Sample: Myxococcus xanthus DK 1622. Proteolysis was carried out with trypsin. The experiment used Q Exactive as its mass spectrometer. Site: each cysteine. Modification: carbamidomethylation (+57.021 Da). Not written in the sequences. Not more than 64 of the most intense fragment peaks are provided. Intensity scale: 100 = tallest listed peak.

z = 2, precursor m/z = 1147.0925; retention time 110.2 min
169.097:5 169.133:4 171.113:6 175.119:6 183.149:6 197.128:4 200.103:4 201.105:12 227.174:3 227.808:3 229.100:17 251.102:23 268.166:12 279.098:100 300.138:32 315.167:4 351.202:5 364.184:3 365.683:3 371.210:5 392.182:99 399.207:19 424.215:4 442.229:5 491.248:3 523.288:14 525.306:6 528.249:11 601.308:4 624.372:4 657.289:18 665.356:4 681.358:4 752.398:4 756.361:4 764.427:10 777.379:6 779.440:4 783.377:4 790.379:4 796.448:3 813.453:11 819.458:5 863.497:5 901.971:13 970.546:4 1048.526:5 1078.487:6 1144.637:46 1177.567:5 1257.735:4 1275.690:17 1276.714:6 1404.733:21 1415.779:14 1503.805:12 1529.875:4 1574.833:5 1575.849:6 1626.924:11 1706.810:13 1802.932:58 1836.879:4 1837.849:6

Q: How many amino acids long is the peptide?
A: Number of residues: 22.

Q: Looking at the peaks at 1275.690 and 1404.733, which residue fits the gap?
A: The residue matching the gap of 129.043 is glutamate (E), residue mass 129.043.

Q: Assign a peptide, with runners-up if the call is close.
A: DYLVPMAVEEPSVVAAVSFAAK
Probability: 0.99

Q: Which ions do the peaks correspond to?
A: 279.10 -> b2, 392.18 -> b3, 1802.93 -> y18, 300.14 -> int. PMA, 251.10 -> a2, 1404.73 -> y14, 399.21 -> int. VPMA, 657.29 -> int. PMAVEE, 229.10 -> int. PM, 1275.69 -> y13, 523.29 -> y5, 901.97 -> y18++, 201.11 -> int. PM-CO, 1503.81 -> y15, 528.25 -> int. PMAVE, 764.43 -> y8, 1575.85 -> y16 iso1, 171.11 -> int. AV, 525.31 -> y11++, 1574.83 -> y16, 863.50 -> y9, 752.40 -> y15++, 169.13 -> int. VP-CO, 790.38 -> b7, 197.13 -> int. VP, 491.25 -> b4, 364.18 -> a3

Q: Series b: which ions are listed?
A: b2, b3, b4 and b7.